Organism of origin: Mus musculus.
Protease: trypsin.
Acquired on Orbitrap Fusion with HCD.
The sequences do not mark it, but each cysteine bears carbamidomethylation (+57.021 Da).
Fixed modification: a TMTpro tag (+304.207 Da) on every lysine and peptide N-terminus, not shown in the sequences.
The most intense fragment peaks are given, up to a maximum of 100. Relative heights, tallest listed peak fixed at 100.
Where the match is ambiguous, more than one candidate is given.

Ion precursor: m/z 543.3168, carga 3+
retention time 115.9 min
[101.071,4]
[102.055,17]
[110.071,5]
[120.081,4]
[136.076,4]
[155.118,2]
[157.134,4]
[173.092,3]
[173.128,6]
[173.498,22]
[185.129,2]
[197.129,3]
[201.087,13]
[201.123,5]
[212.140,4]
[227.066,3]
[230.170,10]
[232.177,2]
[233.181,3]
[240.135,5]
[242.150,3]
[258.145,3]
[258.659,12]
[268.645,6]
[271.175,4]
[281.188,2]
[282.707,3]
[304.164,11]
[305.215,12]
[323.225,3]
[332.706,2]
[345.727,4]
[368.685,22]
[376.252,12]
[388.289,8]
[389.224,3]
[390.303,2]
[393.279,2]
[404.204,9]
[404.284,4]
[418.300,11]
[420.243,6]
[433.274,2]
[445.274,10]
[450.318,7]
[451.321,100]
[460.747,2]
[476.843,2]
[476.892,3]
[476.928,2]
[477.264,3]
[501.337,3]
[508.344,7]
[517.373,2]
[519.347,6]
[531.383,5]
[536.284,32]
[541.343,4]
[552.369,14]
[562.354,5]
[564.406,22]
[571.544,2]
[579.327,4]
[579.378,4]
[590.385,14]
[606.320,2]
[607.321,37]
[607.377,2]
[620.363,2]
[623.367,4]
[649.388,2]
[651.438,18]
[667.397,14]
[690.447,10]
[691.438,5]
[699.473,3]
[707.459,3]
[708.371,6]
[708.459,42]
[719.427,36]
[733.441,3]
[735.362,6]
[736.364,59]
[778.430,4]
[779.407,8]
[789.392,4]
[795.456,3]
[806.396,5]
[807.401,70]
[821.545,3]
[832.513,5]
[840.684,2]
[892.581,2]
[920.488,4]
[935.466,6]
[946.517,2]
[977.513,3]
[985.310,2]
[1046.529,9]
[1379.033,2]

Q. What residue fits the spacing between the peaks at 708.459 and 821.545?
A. Difference 113.086, in line with leucine or isoleucine (L/I) (residue mass 113.084).

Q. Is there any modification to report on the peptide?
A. None to report.

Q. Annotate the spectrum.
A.
* 451.321 = y1 +K
* 564.406 = y2 +L
* 282.707 = y2++
* 651.438 = y3 +S
* 708.459 = y4 +G
* 821.545 = y5 +L
* 892.581 = y6 +A
* 376.252 = b1 +A
* 536.284 = b2 +C
* 607.321 = b3 +A
* 736.364 = b4 +E
* 807.401 = b5 +A
* 920.488 = b6 +L
* 977.513 = b7 +G
* 690.447 = y4-H2O
* 691.438 = y4-NH3
* 345.727 = y4-H2O++
* 789.392 = b5-H2O
* 1046.529 = b8-H2O
* 579.327 = a3
* 708.371 = a4
* 779.407 = a5
* 157.134 = internal-AL-CO
* 173.092 = internal-AE-CO
* 173.128 = internal-SL-CO
* 185.129 = internal-AL
* 201.087 = internal-AE
* 201.123 = internal-SL
* 240.135 = internal-LGS-H2O
* 242.150 = internal-ALG
* 258.145 = internal-LGS
* 102.055 = E immonium
* 305.215 = tag ion

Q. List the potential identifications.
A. ACAEALGSLK
Confidence: 0.99
Looks chimeric with: LTAELQDTK (3+), giving b2 519.347, y2 552.369, b3 590.385, y3 667.397, b4 719.427, y4 795.456, b5 832.513